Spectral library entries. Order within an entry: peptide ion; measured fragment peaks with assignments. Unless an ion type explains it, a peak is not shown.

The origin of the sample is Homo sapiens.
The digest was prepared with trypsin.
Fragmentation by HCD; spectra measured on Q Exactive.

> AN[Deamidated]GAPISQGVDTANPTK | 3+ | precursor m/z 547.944
BEGIN PEAKS
pk 746.371 100.0 [y7]
pk 244.093 84.3 [b3]
pk 345.214 80.4 [y3]
pk 183.150 72.9 [int(PI-CO)]
pk 902.461 50.5 [y9]
pk 129.103 46.3 [y1-H2O]
pk 187.072 40.9 [b2]
pk 216.098 39.2 [a3]
pk 530.298 38.2 [y5]
pk 631.343 36.6 [y6]
pk 211.145 33.1 [int(PI)]
pk 147.113 31.0 [y1]
pk 459.258 29.7 [y4]
pk 287.136 29.6 [a4]
pk 315.131 28.2 [b4]
pk 1117.551 25.2 [y11]
pk 159.077 24.5 [a2]
pk 298.177 16.3 [int(PIS)]
pk 280.167 15.8 [int(PIS-H2O)]
pk 412.183 15.8 [b5]
pk 129.067 14.8 [int(GA)]
pk 845.441 13.9 [y8]
pk 728.357 13.1 [y7-H2O]
pk 442.229 12.9 [y4-NH3]
pk 226.119 12.4 [int(GAP)]
pk 483.259 12.0 [int(PISQG)]
pk 664.346 12.0 [y13++]
pk 525.265 11.8 [b6]
pk 130.087 11.6 [y1-NH3]
pk 248.161 10.8 [y2]
pk 797.381 10.5 [b9]
pk 884.447 9.6 [y9-H2O]
pk 273.119 9.3 [int(SQG)]
pk 497.272 9.3 [a6]
pk 226.083 9.1 [b3-H2O]
pk 199.108 9.0 [int(PT)]
pk 157.097 8.9 [int(GV)]
pk 327.203 8.8 [y3-H2O]
pk 297.121 8.7 [b4-H2O]
pk 507.258 8.2 [b6-H2O]
pk 171.113 7.7 [int(PT-CO)]
END PEAKS
Posterior probability: 0.98

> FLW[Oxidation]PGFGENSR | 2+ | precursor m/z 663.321
BEGIN PEAKS
pk 863.404 100.0 [y8]
pk 233.165 25.1 [a2]
pk 445.225 23.5 [b3-H2O]
pk 120.081 22.5 [F immonium]
pk 766.349 9.3 [y7]
pk 432.206 7.3 [y8++]
pk 1047.465 4.7 [b9-NH3]
pk 562.260 4.2 [y5]
pk 846.380 4.2 [y8-NH3]
pk 524.733 3.3 [y9-NH3++]
pk 524.237 3.2 [y9-H2O++]
pk 709.327 3.0 [y6]
pk 262.152 2.9 [y2]
pk 376.195 2.6 [y3]
pk 175.120 2.5 [y1]
pk 261.160 2.3 [b2]
pk 845.391 2.2 [y8-H2O]
pk 155.082 1.9 [int(PG)]
pk 159.092 1.4 [W immonium]
pk 488.218 1.3 [int(PGFGE)]
END PEAKS
Posterior probability: 0.90

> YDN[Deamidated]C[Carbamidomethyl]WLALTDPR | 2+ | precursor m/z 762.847
BEGIN PEAKS
pk 272.172 100.0 [y2]
pk 672.370 11.7 [y6]
pk 136.076 11.6 [Y immonium]
pk 971.535 9.0 [y8]
pk 175.120 8.4 [y1]
pk 785.455 8.4 [y7]
pk 276.066 5.3 [int(N[Deamidated]C[Carbamidomethyl])]
pk 601.333 4.5 [y5]
pk 255.146 4.1 [y2-NH3]
pk 159.092 3.9 [W immonium]
pk 391.093 3.5 [int(DN[Deamidated]C[Carbamidomethyl])]
pk 279.098 3.3 [b2]
pk 251.103 2.8 [a2]
pk 462.145 2.3 [int(N[Deamidated]C[Carbamidomethyl]W)]
pk 1246.595 1.9 [y10]
pk 254.162 1.8 [y2-H2O]
pk 554.156 1.7 [b4]
pk 300.172 1.6 [int(WL)]
pk 488.248 1.6 [y4]
pk 133.044 1.5 [C(cam) immonium]
pk 575.230 1.5 [int(N[Deamidated]C[Carbamidomethyl]WL)]
pk 347.120 1.3 [int(C[Carbamidomethyl]W)]
pk 1131.566 1.3 [y9]
pk 319.123 1.2 [int(C[Carbamidomethyl]W-CO)]
pk 371.209 1.0 [int(WLA)]
pk 526.161 1.0 [a4]
END PEAKS
Posterior probability: 0.99